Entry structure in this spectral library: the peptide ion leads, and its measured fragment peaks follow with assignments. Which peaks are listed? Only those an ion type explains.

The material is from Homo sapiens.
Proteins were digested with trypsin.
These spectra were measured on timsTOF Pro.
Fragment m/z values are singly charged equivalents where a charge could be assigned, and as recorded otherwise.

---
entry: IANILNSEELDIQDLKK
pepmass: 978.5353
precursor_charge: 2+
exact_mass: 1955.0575
productMz: [299.172,372.177,384.258,388.295,412.254,497.341,508.312,525.339,611.390,622.360,631.377,639.378,708.404,709.385,744.464,859.492,921.987,967.476,972.578,1101.621,1212.645,1317.685,1325.700,1431.731,1544.806,1771.947,1956.066]
intensity: [0.17,0.06,0.16,0.07,0.29,0.16,0.09,0.19,0.03,0.04,0.19,0.06,0.03,0.03,0.21,0.14,0.03,0.06,0.04,0.07,0.03,0.09,0.03,0.15,0.10,0.13,1.00]
assignment: ["b3","int(EEL)","a4","y3","b4","a5","b5-NH3","b5","a6","b6-NH3","y5","b6","b7-H2O","b7-NH3","y6","y7","y16++","b9-NH3","y8","y9","y10-H2O","y11","b12","y12","y13","y15","precursor"]
Chance of being right: 99%

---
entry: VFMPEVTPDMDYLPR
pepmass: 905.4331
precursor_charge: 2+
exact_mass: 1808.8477
productMz: [247.144,531.286,548.319,604.284,663.350,703.347,804.398,1006.469,1107.524,1206.588,1432.675,1563.718]
intensity: [0.12,0.05,0.05,0.10,0.05,0.08,0.07,0.23,0.09,0.03,1.00,0.61]
assignment: ["b2","y4-NH3","y4","b5","y5","b6","b7","y8","y9","y10","y12","y13"]
Chance of being right: 99%

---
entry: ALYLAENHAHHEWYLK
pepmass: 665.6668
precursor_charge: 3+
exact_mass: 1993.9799
productMz: [348.191,438.220,609.339,875.433,1012.500,1220.592,1334.636,1463.681,1534.722,1647.807,1810.874]
intensity: [0.13,0.04,0.06,0.07,0.07,0.12,0.09,0.15,0.68,0.46,1.00]
assignment: ["b3","y6++","y4","y6","y7","y9","y10","y11","y12","y13","y14"]
Chance of being right: 99%